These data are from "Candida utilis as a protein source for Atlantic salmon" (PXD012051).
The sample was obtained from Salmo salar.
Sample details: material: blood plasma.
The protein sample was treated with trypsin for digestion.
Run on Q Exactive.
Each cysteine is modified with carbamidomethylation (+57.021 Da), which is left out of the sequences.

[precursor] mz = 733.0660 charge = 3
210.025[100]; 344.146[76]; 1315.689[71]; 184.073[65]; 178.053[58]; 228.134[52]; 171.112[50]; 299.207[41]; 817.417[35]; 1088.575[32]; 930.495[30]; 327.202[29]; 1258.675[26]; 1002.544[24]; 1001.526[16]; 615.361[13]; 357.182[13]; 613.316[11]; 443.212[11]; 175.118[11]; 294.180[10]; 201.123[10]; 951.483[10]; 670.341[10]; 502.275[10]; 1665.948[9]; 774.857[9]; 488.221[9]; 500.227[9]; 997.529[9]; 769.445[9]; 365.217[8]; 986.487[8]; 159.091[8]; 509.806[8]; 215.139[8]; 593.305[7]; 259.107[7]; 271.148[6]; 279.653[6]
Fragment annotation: {"294.180": "y2", "365.217": "y3", "502.275": "y4", "615.361": "y5", "817.417": "y7", "930.495": "y8", "1001.526": "y9", "1088.575": "y10", "1258.675": "y12", "1315.689": "y13", "171.112": "b2", "228.134": "b3", "327.202": "b4", "670.341": "b7", "357.182": "y6-NH3^2", "299.207": "a4", "201.123": "int. LS", "344.146": "int. IDD", "443.212": "int. VIDD"}
Best hit: AVGVIDDLVGGLSALSDLHAFK - 99%
PTMs: none
Calculated monoisotopic mass: 2196.1790 Da
Share of listed intensity explained: 58%
Bond coverage: 14 of 21
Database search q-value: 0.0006
Species: Salmo salar
Neutral mass: 2196.176 Da
Cleavage: one end was not made by the enzyme
Residues the ladder does not order: A1-V2, I5-D7, L8-V9, G11-L12, S16-D17, F21-K22